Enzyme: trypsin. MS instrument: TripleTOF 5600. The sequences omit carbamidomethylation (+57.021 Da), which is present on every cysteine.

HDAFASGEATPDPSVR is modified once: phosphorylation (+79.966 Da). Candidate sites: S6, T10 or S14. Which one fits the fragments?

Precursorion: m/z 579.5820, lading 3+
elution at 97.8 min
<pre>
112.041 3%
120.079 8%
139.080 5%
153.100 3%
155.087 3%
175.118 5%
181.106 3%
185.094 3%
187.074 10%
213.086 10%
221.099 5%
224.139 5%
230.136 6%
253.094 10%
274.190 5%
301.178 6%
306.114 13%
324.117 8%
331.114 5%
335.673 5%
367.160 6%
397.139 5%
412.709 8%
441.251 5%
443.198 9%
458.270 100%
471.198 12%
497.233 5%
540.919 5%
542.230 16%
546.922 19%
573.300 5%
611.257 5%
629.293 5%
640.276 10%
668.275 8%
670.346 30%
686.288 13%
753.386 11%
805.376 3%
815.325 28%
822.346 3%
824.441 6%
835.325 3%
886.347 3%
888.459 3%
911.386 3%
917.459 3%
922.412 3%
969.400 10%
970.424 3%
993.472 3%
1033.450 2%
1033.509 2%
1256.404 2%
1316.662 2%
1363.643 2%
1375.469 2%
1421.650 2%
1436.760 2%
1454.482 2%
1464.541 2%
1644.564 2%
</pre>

The residue carrying it is T10: HDAFASGEAT[Phospho]PDPSVR. A modification at T10 accounts for b7 at 686.288, b8 at 815.325 and y8 at 922.412, whereas one at S6 does not. There is a fit between y4 at 458.270, y5 at 573.300 and y6 at 670.346 and T10, and none between y4 at 458.270, y5 at 573.300 and y6 at 670.346 and S14.

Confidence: 99%
What each peak is: 120.079 = imm F; 175.118 = y1; 185.094 = internal PS; 213.086 = internal PD; 253.094 = b2; 274.190 = y2; 306.114 = b3-H2O; 335.673 = y6²⁺; 412.709 = y8-H3PO4²⁺; 441.251 = y4-NH3; 458.270 = y4; 471.198 = b4; 542.230 = b5; 546.922 = prec-H3PO4³⁺; 573.300 = y5; 611.257 = b6-H2O; 668.275 = b7-H2O; 670.346 = y6; 686.288 = b7; 753.386 = y7-H3PO4; 815.325 = b8; 824.441 = y8-H3PO4; 922.412 = y8; 969.400 = b10-H3PO4; 1033.450 = y9-H2O